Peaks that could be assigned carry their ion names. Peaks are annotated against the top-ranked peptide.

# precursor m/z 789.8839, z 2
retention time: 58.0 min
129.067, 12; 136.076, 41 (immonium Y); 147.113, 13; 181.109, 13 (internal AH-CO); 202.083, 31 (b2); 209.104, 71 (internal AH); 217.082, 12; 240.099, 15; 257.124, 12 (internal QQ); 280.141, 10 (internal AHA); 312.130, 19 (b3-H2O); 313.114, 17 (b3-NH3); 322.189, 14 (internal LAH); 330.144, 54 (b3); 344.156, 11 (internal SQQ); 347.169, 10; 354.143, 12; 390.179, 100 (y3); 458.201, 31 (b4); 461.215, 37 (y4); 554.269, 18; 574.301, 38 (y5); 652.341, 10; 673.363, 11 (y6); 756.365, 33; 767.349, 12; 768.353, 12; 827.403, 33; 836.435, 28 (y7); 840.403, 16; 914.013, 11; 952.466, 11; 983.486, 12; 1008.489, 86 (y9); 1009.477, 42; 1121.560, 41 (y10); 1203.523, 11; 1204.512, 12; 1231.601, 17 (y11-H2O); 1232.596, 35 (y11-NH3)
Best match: NSQQLGDYVLAHAY - high
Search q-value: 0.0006 | Protein match: AMP nucleosidase (amn, Q57EB7) | Measured neutral mass: 1577.753 Da | Termini: one end was not made by the enzyme | Order not fixed by the main ion series: N1-S2, G6-D7, H12-Y14

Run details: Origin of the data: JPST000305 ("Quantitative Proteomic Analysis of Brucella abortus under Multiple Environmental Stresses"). This one is from Brucella abortus. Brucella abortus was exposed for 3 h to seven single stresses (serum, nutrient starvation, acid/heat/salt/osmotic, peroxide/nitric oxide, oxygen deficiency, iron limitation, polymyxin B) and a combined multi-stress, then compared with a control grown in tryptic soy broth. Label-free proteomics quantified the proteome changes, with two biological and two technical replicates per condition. Sample conditions: strain: 104-M; material: cells. The enzyme used for digestion was trypsin. Instrument = Q Exactive.